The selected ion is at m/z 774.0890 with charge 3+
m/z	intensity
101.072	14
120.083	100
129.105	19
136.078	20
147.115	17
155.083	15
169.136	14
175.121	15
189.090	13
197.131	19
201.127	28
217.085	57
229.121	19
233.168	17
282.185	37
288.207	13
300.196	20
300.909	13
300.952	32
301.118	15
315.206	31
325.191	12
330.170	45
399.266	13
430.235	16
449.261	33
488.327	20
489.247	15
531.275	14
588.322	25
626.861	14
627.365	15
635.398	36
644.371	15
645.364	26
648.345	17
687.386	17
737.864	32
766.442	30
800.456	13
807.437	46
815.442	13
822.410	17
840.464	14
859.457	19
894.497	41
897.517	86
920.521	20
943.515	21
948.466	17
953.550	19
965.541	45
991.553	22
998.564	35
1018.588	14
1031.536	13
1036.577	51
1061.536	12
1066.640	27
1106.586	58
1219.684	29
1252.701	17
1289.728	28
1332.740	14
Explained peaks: y1 = 175.121, y2 = 288.207, y4 = 488.327, y5 = 635.398, y6 = 766.442, y7 = 894.497, y8 = 965.541, y9 = 1036.577, y12 = 1289.728, y12(2+) = 645.364, b3 = 300.196, b4 = 399.266, b11 = 1031.536, y11-NH3(2+) = 588.322, b3-H2O = 282.185, int(PGVA) = 325.191, Imm-Q = 101.072, Imm-F = 120.083
Interpretation: VSIVGSGMVSNPGVAAQMFTVLR
Conf.: 0.99
Chemical formula: C101H170N28O30S2 | Calculated monoisotopic mass: 2319.2079 Da | Error: +16.0 ppm | Matched intensity: 33% | Cleavages seen: 11 of 22 | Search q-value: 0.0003 | Measured neutral mass: 2319.245 Da
Probable second peptide in the scan: SELLDALYTLDPAK (2+, m/z 774.93): y1 = 147.115, b2 = 217.085, y3 = 315.206, b3 = 330.170, y4 = 430.235, y6 = 644.371, y7 = 807.437, y8 = 920.521, y10 = 1106.586, y11 = 1219.684

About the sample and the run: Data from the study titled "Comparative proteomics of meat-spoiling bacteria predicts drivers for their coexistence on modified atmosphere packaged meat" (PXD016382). Conditions of this sample: material: bacterial cells; medium: meat simulation medium; time: exponential growth phase. Proteins were digested with trypsin. Fragmentation by HCD; spectra measured on Q Exactive HF-X.